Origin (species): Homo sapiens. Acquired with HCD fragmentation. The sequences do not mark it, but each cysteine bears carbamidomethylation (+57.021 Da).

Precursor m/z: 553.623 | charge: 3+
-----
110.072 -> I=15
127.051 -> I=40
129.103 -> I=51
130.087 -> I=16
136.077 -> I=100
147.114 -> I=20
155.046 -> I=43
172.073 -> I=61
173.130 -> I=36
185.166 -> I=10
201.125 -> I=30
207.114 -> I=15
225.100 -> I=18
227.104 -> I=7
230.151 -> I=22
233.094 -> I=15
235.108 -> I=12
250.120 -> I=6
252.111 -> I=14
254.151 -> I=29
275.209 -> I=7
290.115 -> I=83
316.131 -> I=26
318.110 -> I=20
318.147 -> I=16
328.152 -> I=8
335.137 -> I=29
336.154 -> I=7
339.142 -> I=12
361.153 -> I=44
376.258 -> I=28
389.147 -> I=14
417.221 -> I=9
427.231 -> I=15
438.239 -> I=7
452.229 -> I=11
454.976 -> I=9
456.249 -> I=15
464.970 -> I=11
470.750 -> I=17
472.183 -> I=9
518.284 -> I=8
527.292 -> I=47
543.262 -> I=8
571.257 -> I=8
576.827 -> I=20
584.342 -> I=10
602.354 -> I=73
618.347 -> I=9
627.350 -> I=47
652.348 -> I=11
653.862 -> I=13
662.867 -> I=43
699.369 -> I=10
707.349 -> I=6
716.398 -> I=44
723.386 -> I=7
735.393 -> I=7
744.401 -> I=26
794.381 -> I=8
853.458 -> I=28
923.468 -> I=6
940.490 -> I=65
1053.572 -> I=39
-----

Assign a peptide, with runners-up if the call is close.
1. GNYATVISHNPETKK (confidence 99%)

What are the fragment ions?
imm. Y 136.077, y5 602.354, y8 940.490, b2 172.073, y1-H2O 129.103, y9++ 527.292, y11++ 627.350, y6 716.398, y12++ 662.867, b2-NH3 155.046, y9 1053.572, TV-CO internal 173.130, TV internal 201.125, b3 335.137, y3 376.258, y7 853.458, y13++ 744.401, TK internal 230.151, y10++ 576.827, y1 147.114, b3-NH3 318.110, SH internal 225.100, y8++ 470.750, y1-NH3 130.087, imm. H 110.072, PETK internal 456.249, y7++ 427.231, YA-CO internal 207.114, b4-NH3 389.147, HN internal 252.111, y12-H2O++ 653.862, YA internal 235.108, SHN internal 339.142, ISHN internal 452.229, y6-NH3 699.369, y5-H2O 584.342, y11-H2O++ 618.347, PET internal 328.152, y9-H2O++ 518.284, y2 275.209, PE internal 227.104, y13-H2O++ 735.393, y8-NH3 923.468

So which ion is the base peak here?
m/z 136.077 is identified as imm. Y, representing the immonium ion of tyrosine.

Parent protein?
Large ribosomal subunit protein uL2 (RPL8, P62917), residues 131 to 145.